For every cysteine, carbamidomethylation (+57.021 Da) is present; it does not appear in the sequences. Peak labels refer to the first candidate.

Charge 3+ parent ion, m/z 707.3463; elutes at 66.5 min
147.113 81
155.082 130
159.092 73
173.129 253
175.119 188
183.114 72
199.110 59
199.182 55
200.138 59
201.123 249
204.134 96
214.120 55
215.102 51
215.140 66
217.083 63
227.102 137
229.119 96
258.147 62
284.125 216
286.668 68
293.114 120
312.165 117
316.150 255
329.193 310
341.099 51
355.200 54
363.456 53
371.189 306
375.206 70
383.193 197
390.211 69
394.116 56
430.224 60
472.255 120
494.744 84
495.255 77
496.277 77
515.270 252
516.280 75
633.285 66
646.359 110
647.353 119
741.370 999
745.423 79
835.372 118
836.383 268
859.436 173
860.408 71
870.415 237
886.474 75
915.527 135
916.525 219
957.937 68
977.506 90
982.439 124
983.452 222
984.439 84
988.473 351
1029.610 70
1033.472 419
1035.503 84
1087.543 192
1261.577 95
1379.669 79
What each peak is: 175.12 [y(1) +R], 329.19 [y(3) +PG], 515.27 [y(4) +W], 741.37 [y(6) +PE], 371.19 [y(6)++], 870.42 [y(7) +E], 1033.47 [y(8) +Y], 1261.58 [y(10) +EV], 859.44 [b(7)], 430.22 [b(7)++], 988.47 [b(8) +E], 494.74 [b(8)++], 1087.54 [b(9) +V], 1379.67 [b(11) +YE], 312.17 [y(3)-NH3], 155.08 [PG internal], 173.13 [LS-CO internal], 183.11 [LS-H2O internal], 199.11 [EP-CO internal], 201.12 [LS internal], 217.08 [SE internal], 227.10 [EP internal], 229.12 [EV internal], 293.11 [YE internal], 159.09 [imm W]
Ranking:
* KLSECLQEVYEPEWPGR: 0.99
Formula: C94H142N24O30S; Mass error: +6.0 ppm; Share of listed intensity explained: 56%; Observed mass: 2119.017 Da; Residues whose order the peaks leave open: K1-Q7, P12-E13, P15-G16

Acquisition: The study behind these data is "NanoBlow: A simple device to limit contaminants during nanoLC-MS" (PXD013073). Sample origin: Mus musculus. The sample: material: brain tryptic digest; dose: 100 ng peptide injected. enzyme=trypsin. The measurements used Q Exactive as the mass spectrometer and HCD for fragmentation.